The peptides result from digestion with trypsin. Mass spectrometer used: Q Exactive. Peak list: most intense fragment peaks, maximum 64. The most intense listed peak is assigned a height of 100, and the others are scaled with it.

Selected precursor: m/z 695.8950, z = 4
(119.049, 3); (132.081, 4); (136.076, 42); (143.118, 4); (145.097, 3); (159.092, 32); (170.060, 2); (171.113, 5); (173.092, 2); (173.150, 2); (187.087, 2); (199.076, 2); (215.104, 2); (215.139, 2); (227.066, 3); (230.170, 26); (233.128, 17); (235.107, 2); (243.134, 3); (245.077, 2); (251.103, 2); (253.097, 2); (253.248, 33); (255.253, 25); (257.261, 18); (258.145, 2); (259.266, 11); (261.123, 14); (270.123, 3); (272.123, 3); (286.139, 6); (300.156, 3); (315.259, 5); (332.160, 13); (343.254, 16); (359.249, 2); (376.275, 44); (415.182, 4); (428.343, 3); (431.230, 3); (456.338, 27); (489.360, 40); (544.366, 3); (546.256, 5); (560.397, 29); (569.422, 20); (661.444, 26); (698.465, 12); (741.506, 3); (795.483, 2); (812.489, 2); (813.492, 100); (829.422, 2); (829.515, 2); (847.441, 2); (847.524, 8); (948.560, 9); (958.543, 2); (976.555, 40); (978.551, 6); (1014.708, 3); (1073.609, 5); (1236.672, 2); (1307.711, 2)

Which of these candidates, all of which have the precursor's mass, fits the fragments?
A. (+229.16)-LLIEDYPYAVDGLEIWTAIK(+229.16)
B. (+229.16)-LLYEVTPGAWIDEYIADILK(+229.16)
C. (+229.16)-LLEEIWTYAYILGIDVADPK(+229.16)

Candidate A.

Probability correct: 0.99
Marked peaks: 136.076 [immonium Y] | 143.118 [internal AV-CO] | 145.097 [internal TA-CO] | 159.092 [immonium W] | 171.113 [internal AV] | 173.092 [internal TA] | 215.104 [internal VD] | 215.139 [internal IE-CO] | 227.066 [internal ED-H2O] | 230.170 [whole tag] | 233.128 [internal YP-CO] | 235.107 [internal YA] | 243.134 [internal IE] | 245.077 [internal ED] | 261.123 [internal YP] | 272.123 [internal VDG] | 286.139 [internal AVD] | 300.156 [internal GLE] | 315.259 [a1] | 332.160 [internal PYA] | 343.254 [b1] | 359.249 [y1-NH3] | 376.275 [y1] | 415.182 [internal DGLE] | 428.343 [a2] | 431.230 [internal PYAV] | 456.338 [b2] | 489.360 [y2] | 546.256 [internal PYAVD] | 560.397 [y3] | 569.422 [b3] | 661.444 [y4] | 698.465 [b4] | 795.483 [b5-H2O] | 813.492 [b5] | 829.515 [y5-H2O] | 847.524 [y5] | 948.560 [a6] | 958.543 [b6-H2O] | 976.555 [b6] | 1073.609 [b7] | 1236.672 [b8] | 1307.711 [b9]